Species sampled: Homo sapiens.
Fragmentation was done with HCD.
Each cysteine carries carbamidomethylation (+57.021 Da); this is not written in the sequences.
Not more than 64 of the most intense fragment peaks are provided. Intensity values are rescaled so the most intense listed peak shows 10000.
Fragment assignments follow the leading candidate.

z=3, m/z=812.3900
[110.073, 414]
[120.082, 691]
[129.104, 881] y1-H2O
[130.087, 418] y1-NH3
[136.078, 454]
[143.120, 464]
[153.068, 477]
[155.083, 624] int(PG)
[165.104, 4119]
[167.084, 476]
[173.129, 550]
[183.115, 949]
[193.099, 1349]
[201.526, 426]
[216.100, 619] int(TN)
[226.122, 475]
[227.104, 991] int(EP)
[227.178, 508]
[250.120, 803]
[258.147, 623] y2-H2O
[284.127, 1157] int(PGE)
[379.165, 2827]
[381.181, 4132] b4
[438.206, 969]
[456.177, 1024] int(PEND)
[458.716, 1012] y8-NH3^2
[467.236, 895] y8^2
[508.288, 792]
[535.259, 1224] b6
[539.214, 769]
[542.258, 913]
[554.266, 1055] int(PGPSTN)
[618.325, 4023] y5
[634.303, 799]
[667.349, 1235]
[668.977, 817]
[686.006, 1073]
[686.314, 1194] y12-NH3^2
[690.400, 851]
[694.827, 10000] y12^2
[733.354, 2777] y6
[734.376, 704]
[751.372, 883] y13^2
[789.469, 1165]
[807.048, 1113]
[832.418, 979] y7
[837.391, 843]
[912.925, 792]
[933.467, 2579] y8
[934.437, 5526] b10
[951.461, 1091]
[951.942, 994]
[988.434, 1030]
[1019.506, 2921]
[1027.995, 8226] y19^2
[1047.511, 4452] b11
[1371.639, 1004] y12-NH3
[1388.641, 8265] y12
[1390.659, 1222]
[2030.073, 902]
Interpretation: PPGEPGPSTNIPENDTVDGREEK
Reliability: 0.90
Theoretical neutral mass: 2434.1248 Da
Precursor error: +9.6 ppm
Matched intensity: 64%
Measured neutral mass: 2434.148 Da